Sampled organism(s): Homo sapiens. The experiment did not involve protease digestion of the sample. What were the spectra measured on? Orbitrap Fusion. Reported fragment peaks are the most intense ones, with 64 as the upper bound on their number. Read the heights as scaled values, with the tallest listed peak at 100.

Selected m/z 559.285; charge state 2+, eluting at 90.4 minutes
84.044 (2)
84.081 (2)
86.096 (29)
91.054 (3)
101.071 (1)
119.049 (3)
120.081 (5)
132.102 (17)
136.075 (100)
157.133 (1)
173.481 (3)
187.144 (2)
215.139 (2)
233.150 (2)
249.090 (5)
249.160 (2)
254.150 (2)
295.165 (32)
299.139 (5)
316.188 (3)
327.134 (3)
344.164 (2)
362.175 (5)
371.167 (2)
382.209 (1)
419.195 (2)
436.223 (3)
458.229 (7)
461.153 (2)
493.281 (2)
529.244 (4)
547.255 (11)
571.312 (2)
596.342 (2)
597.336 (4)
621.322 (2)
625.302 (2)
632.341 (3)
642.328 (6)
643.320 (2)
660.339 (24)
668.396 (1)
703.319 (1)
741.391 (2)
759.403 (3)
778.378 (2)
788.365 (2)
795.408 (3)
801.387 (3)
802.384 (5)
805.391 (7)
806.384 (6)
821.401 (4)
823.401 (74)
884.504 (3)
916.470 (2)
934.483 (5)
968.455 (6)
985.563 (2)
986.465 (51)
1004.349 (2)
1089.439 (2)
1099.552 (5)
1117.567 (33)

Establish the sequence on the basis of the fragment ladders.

The precursor ion (m/z 559.285, charge 2+) has a neutral mass of 1116.555 Da.

y ladder (C-terminus first), start = water + proton (19.018):
y1 132.102: +113.084 = L/I
y2 295.165: +163.063 = Y
y3 458.229: +163.064 = Y
y4 571.312: +113.083 = L/I
End of the y ladder to MH+: 546.25 = an unresolved gap

b series, N-terminal end first, starting from the mass of a proton (1.007):
b2 249.090: +248.083 = possibly M(+15.99) + T
b3 362.175: +113.085 = L/I
b4 419.195: +57.020 = G
b5 547.255: +128.060 = Q
b6 660.339: +113.084 = L/I
b7 823.401: +163.062 = Y
b8 986.465: +163.064 = Y
Last b -> MH+ - H2O (whole peptide): 113.09 = L/I

Combined: <248.083>LGQLYYL. These steps give only the mass of each gap. I and L are not distinguished.

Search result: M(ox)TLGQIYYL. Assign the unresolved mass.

M(ox)T weighs 248.083, for the gap of 248.083.
Whole peptide: calculated 1116.553 Da, measured 1116.555.

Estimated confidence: 99%
Fragment assignments: {"y1": 132.102, "y2": 295.165, "y3": 458.229, "y4": 571.312, "b2": 249.090, "b3": 362.175, "b4": 419.195, "b5": 547.255, "b6": 660.339, "b7": 823.401, "b8": 986.465, "b3-18": 344.164, "b5-18": 529.244, "b6-64": 596.342, "b6-18": 642.328, "b7-64": 759.403, "b7-18": 805.391, "b8-18": 968.455, "a6": 632.341, "a7": 795.408, "prec": 1117.567, "internal-TL-28": 187.144, "internal-TL": 215.139, "internal-YY-28": 299.139, "internal-YY": 327.134, "Q-17 immonium": 84.044, "L/I immonium": 86.096, "Q immonium": 101.071, "Y immonium": 136.075}